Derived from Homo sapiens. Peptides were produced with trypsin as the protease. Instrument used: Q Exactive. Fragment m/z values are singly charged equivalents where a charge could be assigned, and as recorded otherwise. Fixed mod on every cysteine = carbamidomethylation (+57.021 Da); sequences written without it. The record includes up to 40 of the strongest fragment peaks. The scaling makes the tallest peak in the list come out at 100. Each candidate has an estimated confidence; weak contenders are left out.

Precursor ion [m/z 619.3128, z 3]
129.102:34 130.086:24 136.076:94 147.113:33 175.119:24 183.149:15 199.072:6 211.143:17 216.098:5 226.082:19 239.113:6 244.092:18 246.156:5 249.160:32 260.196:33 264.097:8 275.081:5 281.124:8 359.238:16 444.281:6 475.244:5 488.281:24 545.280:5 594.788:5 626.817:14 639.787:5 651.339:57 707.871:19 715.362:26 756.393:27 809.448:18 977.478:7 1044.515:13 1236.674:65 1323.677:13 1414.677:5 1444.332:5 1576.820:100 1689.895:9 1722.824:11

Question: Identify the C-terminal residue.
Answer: Lysine, i.e. K.

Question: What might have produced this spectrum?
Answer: ENTPLLNCAKPDQDIK
Estimated probability: 99%
Lower-ranked matches: none

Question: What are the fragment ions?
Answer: y1-H2O at 129.102; y1-NH3 at 130.086; y1 at 147.113; a2 at 216.098; b2-H2O at 226.082; b2 at 244.092; y2 at 260.196; y10^2 at 594.788; y12^2 at 707.871; y6 at 715.362; y13^2 at 756.393

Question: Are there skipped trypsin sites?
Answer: None present.